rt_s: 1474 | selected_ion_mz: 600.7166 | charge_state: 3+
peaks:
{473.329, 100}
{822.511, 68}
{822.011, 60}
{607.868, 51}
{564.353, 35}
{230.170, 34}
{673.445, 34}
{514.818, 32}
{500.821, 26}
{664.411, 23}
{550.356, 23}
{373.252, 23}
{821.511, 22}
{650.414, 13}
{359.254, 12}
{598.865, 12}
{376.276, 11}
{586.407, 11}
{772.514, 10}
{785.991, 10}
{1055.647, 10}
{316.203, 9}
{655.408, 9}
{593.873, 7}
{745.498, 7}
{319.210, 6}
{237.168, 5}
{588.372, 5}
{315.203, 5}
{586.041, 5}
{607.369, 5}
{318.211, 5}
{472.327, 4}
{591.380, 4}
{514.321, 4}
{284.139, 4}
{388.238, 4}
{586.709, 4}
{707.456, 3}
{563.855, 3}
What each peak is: 230.170 whole tag, 237.168 y2^2+, 284.139 internal-PW, 373.252 b3^2+, 376.276 y1, 388.238 b2, 473.329 y2, 514.818 b5^2+, 564.353 b6^2+, 586.407 y3, 598.865 b7-18^2+, 607.868 b7^2+, 655.408 b8-18^2+, 664.411 b8^2+, 673.445 y4, 745.498 b3, 772.514 y5, 1055.647 y7
Best hit: [TMT6plex]-GTK[TMT6plex]PWVSLPK[TMT6plex], very strong
PTMs: a TMT 6/10/11-plex tag on the N-terminus, a TMT 6/10/11-plex tag on K3 and a TMT 6/10/11-plex tag on K10
Share of listed intensity explained: 58%
Bond coverage: 7 of 9
Neutral mass: 1799.128 Da
Residues whose order the peaks leave open: G1-T2, P4-W5

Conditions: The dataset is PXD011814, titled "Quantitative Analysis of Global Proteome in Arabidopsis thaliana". The specimen is from Arabidopsis thaliana. Sample conditions: material: seedling. Proteins were proteolysed with trypsin. The measurements used Q Exactive as the mass spectrometer and HCD for fragmentation.